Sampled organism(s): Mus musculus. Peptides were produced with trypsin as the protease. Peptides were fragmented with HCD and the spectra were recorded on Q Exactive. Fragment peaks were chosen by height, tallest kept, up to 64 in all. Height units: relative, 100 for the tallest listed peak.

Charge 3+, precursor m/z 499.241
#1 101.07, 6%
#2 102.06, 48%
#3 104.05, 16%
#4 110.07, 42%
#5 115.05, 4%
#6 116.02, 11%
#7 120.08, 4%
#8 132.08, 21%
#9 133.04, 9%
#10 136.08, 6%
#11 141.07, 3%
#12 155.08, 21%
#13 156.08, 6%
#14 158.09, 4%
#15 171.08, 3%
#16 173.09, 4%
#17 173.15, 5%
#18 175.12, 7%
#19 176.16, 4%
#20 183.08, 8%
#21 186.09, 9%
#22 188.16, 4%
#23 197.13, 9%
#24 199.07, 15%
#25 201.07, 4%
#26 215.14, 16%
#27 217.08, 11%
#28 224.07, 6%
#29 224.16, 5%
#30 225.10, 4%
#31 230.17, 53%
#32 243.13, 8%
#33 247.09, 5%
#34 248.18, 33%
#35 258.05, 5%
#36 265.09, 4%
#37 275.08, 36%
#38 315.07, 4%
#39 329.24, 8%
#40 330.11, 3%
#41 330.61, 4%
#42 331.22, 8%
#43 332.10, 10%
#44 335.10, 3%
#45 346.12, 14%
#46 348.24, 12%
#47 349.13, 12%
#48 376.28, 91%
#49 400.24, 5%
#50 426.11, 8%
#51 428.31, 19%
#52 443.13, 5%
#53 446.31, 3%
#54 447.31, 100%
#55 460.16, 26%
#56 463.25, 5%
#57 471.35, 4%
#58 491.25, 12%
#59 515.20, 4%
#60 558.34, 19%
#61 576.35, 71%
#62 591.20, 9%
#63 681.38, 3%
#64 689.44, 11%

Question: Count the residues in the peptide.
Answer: The peptide has 11 residues.

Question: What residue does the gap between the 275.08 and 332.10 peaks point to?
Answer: The observed gap, 57.02, agrees with the residue mass of glycine (G), 57.02.

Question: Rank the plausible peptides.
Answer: NC[+57.0215]GQMSEIEAK[+229.1629]
Confidence: 99%

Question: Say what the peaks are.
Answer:
immonium Q: 101.07
immonium E: 102.06
immonium M: 104.05
immonium C(cam): 133.04
int(GQ-CO): 158.09
int(GQ): 186.09
int(SE-H2O): 199.07
int(EI-CO): 215.14
int(SE): 217.08
y2 2+: 224.16
whole tag: 230.17
int(EI): 243.13
a2: 247.09
b2-NH3: 258.05
b2: 275.08
b3-NH3: 315.07
b3: 332.10
int(C[+57.0215]GQ): 346.12
y1: 376.28
b4-NH3: 443.13
y2: 447.31
b4: 460.16
y3-H2O: 558.34
y3: 576.35
b5: 591.20
y4: 689.44

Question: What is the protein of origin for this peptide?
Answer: Talin-1 (Tln1, P26039), residues 285 to 295.

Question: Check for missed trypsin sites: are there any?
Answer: Count: 0.

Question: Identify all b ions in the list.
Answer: b2, b3, b4 and b5.